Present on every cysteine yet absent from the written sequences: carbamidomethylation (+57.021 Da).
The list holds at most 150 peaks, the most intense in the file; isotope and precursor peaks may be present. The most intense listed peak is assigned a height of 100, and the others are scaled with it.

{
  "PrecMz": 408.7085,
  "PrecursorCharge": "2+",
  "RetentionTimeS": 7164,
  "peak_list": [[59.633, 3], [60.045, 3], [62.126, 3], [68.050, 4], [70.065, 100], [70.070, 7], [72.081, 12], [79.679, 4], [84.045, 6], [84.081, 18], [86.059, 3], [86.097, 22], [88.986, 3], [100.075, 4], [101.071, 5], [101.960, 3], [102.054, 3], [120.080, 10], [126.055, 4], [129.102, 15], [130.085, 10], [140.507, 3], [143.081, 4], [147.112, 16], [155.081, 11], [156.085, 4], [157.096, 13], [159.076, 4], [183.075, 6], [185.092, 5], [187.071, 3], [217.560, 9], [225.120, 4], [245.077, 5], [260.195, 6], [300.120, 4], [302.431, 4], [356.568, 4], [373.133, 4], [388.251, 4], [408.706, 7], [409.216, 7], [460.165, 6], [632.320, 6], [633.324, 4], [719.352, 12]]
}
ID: PSDEQLK
Chance of being right: 99%
Monoisotopic mass: 815.4025 Da
Mass error: -0.1 ppm
Matched intensity: 69%
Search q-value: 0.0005
Cleavage: one end was not made by the enzyme
Order taken from the database: none
Fragment assignments:
* 60.045 = imm(S)
* 70.065 = imm(P)
* 84.045 = imm(E-18)
* 84.081 = imm(K-17)
* 86.097 = imm(L/I)
* 101.071 = imm(Q)
* 102.054 = imm(E)
* 129.102 = y1-18
* 130.085 = y1-17
* 147.112 = y1
* 157.096 = a2
* 185.092 = b2
* 245.077 = internal-DE
* 260.195 = y2
* 300.120 = b3
* 373.133 = internal-DEQ
* 388.251 = y3
* 408.706 = parent^2+
* 460.165 = internal-SDEQ
* 632.320 = y5
* 633.324 = y5 iso1
* 719.352 = y6

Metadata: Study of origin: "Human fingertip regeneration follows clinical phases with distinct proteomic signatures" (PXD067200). Species of origin: Homo sapiens. The sample: material: wound fluid; clinical group: fingertip amputation wound; treatment: silicone finger cap. Protease for the digest: trypsin. MS/MS acquired on Q Exactive HF.